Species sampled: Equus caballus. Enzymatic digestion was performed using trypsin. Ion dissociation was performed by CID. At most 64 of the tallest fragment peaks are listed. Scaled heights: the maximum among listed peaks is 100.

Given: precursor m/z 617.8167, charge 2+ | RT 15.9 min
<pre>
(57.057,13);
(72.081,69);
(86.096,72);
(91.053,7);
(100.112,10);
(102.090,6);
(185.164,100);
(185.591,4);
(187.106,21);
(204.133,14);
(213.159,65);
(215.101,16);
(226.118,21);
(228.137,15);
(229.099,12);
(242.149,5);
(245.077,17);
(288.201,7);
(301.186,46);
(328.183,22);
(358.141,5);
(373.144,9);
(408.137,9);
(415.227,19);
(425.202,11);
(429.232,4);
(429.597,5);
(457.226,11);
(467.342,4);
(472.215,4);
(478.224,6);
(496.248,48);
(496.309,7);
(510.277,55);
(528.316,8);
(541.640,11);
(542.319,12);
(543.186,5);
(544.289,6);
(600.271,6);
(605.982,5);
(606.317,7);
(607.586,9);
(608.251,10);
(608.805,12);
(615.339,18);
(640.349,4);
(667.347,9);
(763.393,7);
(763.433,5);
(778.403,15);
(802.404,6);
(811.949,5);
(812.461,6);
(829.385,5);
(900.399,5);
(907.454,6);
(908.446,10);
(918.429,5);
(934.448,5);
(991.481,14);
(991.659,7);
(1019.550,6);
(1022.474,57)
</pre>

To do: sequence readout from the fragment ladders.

The precursor appears at m/z 617.8167 with charge 2+; its neutral mass is 1233.619 Da.

y ions in order from the C-terminus, measured from water plus a proton (19.018):
y2 204.133: +185.115 = a gap (could be G + K, in either order)
y3 301.186: +97.053 = P
y4 415.227: +114.041 = N
y5 528.316: +113.089 = L/I
y6 615.339: +87.023 = S
y7 778.403: +163.064 = Y
y8 907.454: +129.051 = E
y9 1022.474: +115.020 = D
The gap from the last y ion to the whole peptide (MH+) is 212.15, which corresponds to a gap (could be L/I + V, in either order)

b ladder (N-terminus first), start = proton (1.007):
b2 213.159: +212.152 = a gap (could be L/I + V, in either order)
b3 328.183: +115.024 = D
b4 457.226: +129.043 = E
b ion 934.448: +477.222 = a gap (residues unknown)
The whole peptide (MH+ - H2O) lies 282.17 above the last b ion, matching a gap (residues unknown)

What the steps support is <212.152>DEYSLNP<185.115>; they leave the rest open. L = Leu or Ile.

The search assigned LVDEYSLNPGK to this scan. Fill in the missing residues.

212.152 Da is LV, whose residues add up to 212.152.
185.115 Da is GK, whose residues add up to 185.116.
Its calculated mass is 1233.624 Da, and the precursor gives 1233.619.

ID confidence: very strong
Explained peaks: {"imm. V": 72.081, "imm. L/I": 86.096, "a2": 185.164, "y2-NH3": 187.106, "y2": 204.133, "b2": 213.159, "int. VD": 215.101, "int. DE": 245.077, "y3": 301.186, "b3": 328.183, "int. DEY": 408.137, "y4": 415.227, "a4": 429.232, "b4": 457.226, "int. YSLN": 478.224, "y5": 528.316, "p-H2O++": 608.805, "y6": 615.339, "y7": 778.403, "b7-H2O": 802.404, "y8": 907.454, "b8": 934.448, "y9": 1022.474}